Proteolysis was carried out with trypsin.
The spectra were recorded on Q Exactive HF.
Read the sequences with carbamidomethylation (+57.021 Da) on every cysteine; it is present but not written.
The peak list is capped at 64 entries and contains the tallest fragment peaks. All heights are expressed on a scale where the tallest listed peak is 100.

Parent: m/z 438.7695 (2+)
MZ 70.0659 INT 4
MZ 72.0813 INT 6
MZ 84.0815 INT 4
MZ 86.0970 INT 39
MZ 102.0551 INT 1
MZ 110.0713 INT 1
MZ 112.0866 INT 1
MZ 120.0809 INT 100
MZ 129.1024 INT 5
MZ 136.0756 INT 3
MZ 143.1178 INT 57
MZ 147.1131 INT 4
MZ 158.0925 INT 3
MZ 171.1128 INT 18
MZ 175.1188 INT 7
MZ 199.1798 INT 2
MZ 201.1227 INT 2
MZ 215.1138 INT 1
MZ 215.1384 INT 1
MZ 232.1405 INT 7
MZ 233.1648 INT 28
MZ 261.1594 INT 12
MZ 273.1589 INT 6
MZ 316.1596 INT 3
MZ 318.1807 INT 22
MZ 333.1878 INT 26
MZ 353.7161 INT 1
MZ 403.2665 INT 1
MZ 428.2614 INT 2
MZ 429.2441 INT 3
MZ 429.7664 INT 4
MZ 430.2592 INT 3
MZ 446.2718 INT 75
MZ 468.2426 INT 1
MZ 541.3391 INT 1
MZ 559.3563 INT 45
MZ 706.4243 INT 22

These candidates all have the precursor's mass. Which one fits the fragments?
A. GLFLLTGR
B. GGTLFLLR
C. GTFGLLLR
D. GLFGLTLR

The answer is A, GLFLLTGR. The b and y ions that match come to 9 for A, 1 for B, 1 for C and 6 for D.

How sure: 0.99
Marked peaks: 120.0809 (F immonium), 446.2718 (y(4)), 143.1178 (a(2)), 559.3563 (y(5)), 86.0970 (L/I immonium), 233.1648 (int LF-CO), 333.1878 (y(3)), 706.4243 (y(6)), 318.1807 (b(3)), 171.1128 (b(2)), 261.1594 (int LF), 175.1188 (y(1)), 232.1405 (y(2)), 429.7664 (p-H2O++), 430.2592 (p-NH3++), 316.1596 (y(3)-NH3), 158.0925 (y(1)-NH3), 429.2441 (y(4)-NH3), 428.2614 (y(4)-H2O), 215.1384 (int LT), 215.1138 (y(2)-NH3), 353.7161 (y(6)++), 112.0866 (R-NH3 immonium)